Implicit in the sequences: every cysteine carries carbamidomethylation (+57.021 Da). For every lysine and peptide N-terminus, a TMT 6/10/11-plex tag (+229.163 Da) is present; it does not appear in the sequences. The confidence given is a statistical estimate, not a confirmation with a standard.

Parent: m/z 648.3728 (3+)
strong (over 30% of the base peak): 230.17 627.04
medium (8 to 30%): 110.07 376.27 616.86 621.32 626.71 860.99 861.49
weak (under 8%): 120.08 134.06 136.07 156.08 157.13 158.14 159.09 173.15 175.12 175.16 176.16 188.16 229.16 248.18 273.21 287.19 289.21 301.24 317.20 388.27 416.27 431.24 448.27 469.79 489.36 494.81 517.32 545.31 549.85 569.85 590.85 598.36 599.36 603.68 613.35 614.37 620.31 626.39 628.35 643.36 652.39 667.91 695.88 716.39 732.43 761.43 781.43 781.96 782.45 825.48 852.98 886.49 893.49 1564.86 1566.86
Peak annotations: 230.17 = cleaved tag; 289.21 = a1; 317.20 = b1; 376.27 = y1; 388.27 = a2; 416.27 = b2; 489.36 = y2; 517.32 = a3; 545.31 = b3; 569.85 = y5++; 626.39 = y6++; 627.04 = parent-CH4SO+++; 628.35 = b4-CH4SO; 652.39 = y3; 781.43 = y4
Top hit: SVEM(ox)LKEM(diox)IK [0.40]
Observed mass: 1942.097 Da

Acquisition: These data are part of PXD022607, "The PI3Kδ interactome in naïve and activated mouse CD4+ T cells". The sample is from Mus musculus. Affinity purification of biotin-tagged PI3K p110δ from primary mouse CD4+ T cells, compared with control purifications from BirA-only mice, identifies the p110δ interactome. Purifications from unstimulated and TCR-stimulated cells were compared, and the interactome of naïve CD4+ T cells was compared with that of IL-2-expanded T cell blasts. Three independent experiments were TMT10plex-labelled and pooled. Sample conditions: material: CD4+ T cell blasts; extract: streptavidin affinity purification; mixed: p110δ-AviTag vs control pull-down, unstimulated vs TCR-stimulated. The peptides result from digestion with trypsin. Fragmentation was carried out by HCD, with Q Exactive Plus as the instrument.